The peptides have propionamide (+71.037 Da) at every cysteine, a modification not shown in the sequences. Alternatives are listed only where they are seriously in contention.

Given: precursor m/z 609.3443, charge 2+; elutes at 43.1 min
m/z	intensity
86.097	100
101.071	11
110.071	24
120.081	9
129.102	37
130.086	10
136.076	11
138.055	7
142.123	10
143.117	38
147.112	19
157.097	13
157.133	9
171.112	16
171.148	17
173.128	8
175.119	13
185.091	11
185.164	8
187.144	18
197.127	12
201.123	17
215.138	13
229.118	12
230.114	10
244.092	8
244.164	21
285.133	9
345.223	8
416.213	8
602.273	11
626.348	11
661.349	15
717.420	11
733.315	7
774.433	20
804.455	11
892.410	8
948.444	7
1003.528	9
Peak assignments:
* 147.112 = y1 +K
* 661.349 = y6
* 774.433 = y7 +L
* 215.138 = b2 +IT
* 129.102 = y1-H2O
* 130.086 = y1-NH3
* 201.123 = y2-NH3
* 197.127 = b2-H2O
* 187.144 = a2
* 86.097 = immonium L/I
* 101.071 = immonium Q
Putative IDs:
  ITTQLDQVTAK - 0.90
Chemical formula: C52H92N14O19
Calculated monoisotopic mass: 1216.6663 Da
Precursor error: +6.3 ppm
Bond coverage: 4 of 10
Protein match: Early endosome antigen 1 (EEA1, Q15075)
Location: 686-696
Species: Homo sapiens
Measured neutral mass: 1216.674 Da
Stretches of unproven order: I1-T2, T3-Q4, D6-A10

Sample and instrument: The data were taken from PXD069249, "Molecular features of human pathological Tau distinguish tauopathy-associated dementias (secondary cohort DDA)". Biological source: Homo sapiens. Brain homogenised, sarkosyl-insoluble fraction isolated, FASP digestion with trypsin, C18 desalting; nanoLC (120 min gradient, C18) on Q Exactive, label-free DDA with HCD. Sample conditions: material: brain tissue, Brodmann area 39; extract: sarkosyl-insoluble fraction; clinical group: corticobasal degeneration. Proteins were proteolysed with trypsin. Which instrument and fragmentation? Q Exactive HF and HCD.